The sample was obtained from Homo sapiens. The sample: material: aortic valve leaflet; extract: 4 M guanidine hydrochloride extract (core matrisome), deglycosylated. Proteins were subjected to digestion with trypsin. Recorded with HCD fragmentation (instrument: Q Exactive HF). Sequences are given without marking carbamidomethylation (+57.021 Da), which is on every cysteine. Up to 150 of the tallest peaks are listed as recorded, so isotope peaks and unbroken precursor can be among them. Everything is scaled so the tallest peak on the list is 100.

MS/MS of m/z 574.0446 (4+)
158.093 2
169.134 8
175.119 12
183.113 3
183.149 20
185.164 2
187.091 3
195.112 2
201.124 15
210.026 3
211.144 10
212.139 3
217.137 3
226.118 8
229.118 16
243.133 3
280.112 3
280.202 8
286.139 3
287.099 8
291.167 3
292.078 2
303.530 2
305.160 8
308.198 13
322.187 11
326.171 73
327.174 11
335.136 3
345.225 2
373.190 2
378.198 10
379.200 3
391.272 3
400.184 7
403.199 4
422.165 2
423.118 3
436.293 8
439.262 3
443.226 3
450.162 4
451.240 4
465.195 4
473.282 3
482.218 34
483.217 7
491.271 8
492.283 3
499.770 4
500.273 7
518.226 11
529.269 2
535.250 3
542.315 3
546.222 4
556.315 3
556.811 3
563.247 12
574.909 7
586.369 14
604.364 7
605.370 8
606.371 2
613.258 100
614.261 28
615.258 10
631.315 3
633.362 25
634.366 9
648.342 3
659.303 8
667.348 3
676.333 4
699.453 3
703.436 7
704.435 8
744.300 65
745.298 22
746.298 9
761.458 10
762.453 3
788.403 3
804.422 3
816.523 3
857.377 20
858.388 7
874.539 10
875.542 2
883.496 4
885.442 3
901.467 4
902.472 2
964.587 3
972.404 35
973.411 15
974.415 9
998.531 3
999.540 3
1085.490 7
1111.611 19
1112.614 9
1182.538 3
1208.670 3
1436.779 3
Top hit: LDGNYLKPPIPLDLMMCFR
Posterior probability: 0.99
Alternatives: none close
Mods: only the fixed ones
Elemental formula: C104H165N25O27S3
Calculated monoisotopic mass: 2292.1469 Da
Bonds covered: 17 of 18
From protein: Prolargin (PRELP, P51888)
Taxon: Homo sapiens
Precursor neutral mass: 2292.149 Da
Fragment assignments:
mz,ion
158.093,y1-NH3
175.119,y1
183.149,internal PI-CO
195.112,internal PP
201.124,a2
211.144,internal PI
229.118,b2
286.139,b3
287.099,internal DGN
292.078,internal MC
305.160,y2-NH3
308.198,internal PPI
322.187,y2
326.171,internal PLD
327.174,internal PLD isotope
335.136,internal GNY
400.184,b4
423.118,internal MMC
436.293,internal LKPP
450.162,internal DGNY
451.240,b8^2
465.195,y3-NH3
482.218,y3
483.217,y3 isotope
499.770,b9^2
535.250,a5
546.222,b5-NH3
556.315,b10^2
563.247,b5
613.258,y4
614.261,y4 isotope
633.362,internal PPIPLD
634.366,internal PPIPLD isotope
659.303,b6-NH3
676.333,b6
744.300,y5
745.298,y5 isotope
746.298,y5 2nd isotope
804.422,b7
857.377,y6
858.388,y6 isotope
901.467,b8
902.472,b8 isotope
972.404,y7
973.411,y7 isotope
974.415,y7 2nd isotope
998.531,b9
999.540,b9 isotope
1085.490,y8
1111.611,b10
1112.614,b10 isotope
1182.538,y9
1208.670,b11
1436.779,b13
Probably co-isolated: IEEGVPQFLVLISSGK, 3+, precursor 572.66. Ions: b2 243.133, y3 291.167, y4 378.198, y6 604.364, y7 703.436, y8 816.523